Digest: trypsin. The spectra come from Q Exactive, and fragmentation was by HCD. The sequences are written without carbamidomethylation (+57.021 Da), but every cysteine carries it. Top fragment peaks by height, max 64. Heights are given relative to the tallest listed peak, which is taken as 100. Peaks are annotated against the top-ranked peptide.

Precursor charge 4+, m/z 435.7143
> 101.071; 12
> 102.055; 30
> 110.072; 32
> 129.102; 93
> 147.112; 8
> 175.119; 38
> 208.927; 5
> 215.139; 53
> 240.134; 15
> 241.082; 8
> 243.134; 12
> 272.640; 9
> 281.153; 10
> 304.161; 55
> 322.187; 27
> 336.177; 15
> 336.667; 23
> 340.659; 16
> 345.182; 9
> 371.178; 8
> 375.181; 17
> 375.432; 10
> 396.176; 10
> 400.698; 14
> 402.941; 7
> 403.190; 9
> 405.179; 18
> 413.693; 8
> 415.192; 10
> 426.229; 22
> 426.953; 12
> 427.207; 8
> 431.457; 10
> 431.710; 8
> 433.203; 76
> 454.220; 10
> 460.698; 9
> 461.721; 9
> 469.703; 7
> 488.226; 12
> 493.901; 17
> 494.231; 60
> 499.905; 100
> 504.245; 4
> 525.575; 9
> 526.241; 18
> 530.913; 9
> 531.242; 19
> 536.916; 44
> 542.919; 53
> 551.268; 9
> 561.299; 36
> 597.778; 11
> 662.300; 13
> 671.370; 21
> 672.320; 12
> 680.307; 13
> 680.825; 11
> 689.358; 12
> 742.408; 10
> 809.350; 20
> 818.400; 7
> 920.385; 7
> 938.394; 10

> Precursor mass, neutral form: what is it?
1738.828 Da, calculated as (m/z − 1.00728) × 4.

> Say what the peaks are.
175.119 (y(1)), 304.161 (y(2)), 433.203 (y(3)), 561.299 (y(4)), 281.153 (y(4)^2), 689.358 (y(5)), 345.182 (y(5)^2), 818.400 (y(6)), 680.825 (y(10)^2), 454.220 (y(10)^3), 499.905 (y(11)^3), 375.181 (y(11)^4), 542.919 (y(12)^3), 243.134 (b(2)), 461.721 (b(7)^2), 526.241 (b(8)^2), 415.192 (y(3)-18), 272.640 (y(4)-17^2), 336.177 (y(5)-18^2), 336.667 (y(5)-17^2), 400.698 (y(6)-18^2), 215.139 (a(2)), 431.457 (precursor-17^4), 551.268 (internal-EHRQ), 101.071 (imm Q), 102.055 (imm E), 110.072 (imm H), 375.432 (y(11)^4 iso1), 431.710 (precursor-17^4 iso1)

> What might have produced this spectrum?
* LEHRQEEEQKEER	near certain, 99%